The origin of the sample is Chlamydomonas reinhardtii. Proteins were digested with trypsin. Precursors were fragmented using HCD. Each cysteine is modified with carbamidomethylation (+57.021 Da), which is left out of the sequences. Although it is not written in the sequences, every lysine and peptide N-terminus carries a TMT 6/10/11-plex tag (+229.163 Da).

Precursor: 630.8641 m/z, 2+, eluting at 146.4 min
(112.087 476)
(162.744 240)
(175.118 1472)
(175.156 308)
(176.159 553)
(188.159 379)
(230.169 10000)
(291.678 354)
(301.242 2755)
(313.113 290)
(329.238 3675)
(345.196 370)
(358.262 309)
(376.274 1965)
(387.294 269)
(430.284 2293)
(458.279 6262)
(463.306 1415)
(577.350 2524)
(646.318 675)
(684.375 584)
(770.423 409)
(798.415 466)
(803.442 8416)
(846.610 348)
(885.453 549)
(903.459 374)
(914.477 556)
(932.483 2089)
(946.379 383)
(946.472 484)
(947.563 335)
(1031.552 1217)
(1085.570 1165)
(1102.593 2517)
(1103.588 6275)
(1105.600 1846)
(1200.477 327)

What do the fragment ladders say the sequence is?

The precursor ion (m/z 630.8641, charge 2+) has a neutral mass of 1259.714 Da.

The y ions, taken from the C-terminus, build up from water plus a proton (19.018):
y1 376.274: +357.256 = K(+229.16)
y2 463.306: +87.032 = S
y3 577.350: +114.044 = N
y5 803.442: +226.092 = maybe E + P; order not shown
y6 932.483: +129.041 = E
Delta mass, final y ion to intact peptide (MH+): 328.24 = V with the terminal +229.16

b series | from N-terminus | start H+ (1.007):
b1 329.238: +328.231 = V with the terminal +229.16
b2 458.279: +129.041 = E
b4 684.375: +226.096 = maybe E + P; order not shown
b5 798.415: +114.040 = N
b6 885.453: +87.038 = S
From the last b ion to the whole peptide (MH+ - H2O): 357.26 = K(+229.16)

Combined: VE[226.096]NSK. These steps give only the mass of each gap.

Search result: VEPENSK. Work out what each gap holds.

Gap 226.096 -> PE (226.095)
Whole peptide: calculated 1259.713 Da, measured 1259.714.

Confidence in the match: almost certain, 98%
Peak annotations:
mz,ion
230.17,whole tag
301.24,a1
329.24,b1
358.26,y1-H2O
376.27,y1
430.28,a2
458.28,b2
463.31,y2
577.35,y3
684.38,b4
770.42,a5
798.42,b5
803.44,y5
885.45,b6
914.48,y6-H2O
932.48,y6